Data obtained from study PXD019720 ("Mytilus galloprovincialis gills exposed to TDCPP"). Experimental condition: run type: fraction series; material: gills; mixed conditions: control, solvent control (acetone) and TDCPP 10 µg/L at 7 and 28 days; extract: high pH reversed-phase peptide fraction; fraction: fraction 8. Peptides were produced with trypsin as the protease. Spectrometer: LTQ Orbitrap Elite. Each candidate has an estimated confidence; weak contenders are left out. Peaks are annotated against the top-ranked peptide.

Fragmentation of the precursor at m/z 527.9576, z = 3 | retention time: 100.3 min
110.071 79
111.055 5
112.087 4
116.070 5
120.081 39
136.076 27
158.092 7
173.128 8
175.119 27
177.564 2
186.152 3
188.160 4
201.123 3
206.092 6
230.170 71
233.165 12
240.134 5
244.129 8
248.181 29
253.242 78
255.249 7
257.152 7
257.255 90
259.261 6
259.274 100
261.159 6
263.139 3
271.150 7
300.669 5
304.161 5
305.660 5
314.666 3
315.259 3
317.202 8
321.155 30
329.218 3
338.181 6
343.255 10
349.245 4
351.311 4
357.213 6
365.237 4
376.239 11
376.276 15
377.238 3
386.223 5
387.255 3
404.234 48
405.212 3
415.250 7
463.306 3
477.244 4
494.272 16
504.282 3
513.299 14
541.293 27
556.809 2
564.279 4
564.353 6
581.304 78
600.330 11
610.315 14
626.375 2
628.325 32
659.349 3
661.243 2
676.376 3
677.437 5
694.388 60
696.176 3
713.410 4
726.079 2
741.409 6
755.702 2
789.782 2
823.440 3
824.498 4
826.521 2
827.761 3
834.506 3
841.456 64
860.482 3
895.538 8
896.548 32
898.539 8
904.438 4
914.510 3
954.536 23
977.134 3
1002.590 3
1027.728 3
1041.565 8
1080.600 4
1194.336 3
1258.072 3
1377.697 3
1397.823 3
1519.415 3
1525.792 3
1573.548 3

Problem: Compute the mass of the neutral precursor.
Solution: Subtract 1.00728 from the m/z and multiply the result by 3: 1580.851 Da.

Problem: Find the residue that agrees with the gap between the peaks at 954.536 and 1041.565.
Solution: Delta = 87.029; match: serine (S) (residue mass 87.032).

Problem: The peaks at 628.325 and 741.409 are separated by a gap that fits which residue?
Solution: The observed gap, 113.084, agrees with the residue mass of leucine or isoleucine (L/I), 113.084.

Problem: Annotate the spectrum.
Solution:
175.119 y1
338.181 y2
494.272 y4
581.304 y5
694.388 y6
841.456 y7
954.536 y8
1041.565 y9
317.202 b1
404.234 b2
541.293 b3
271.150 b3^2
628.325 b4
314.666 b4^2
741.409 b5
158.092 y1-NH3
321.155 y2-NH3
477.244 y4-NH3
564.279 y5-NH3
676.376 y6-H2O
823.440 y7-H2O
386.223 b2-H2O
610.315 b4-H2O
305.660 b4-H2O^2
376.239 a2
513.299 a3
600.330 a4
713.410 a5
173.128 int SL-CO
201.123 int SL
233.165 int LF-CO
244.129 int SGV
261.159 int LF
263.139 int VY
357.213 int LSGV
405.212 int FLSG
110.071 Imm-H
112.087 Imm-R-NH3
120.081 Imm-F
136.076 Imm-Y
230.170 cleaved tag

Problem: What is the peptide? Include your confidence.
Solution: (+229.16)-SSHSLFLSGVYR, probability 99%

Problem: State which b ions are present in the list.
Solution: b1, b2, b3, b4 and b5.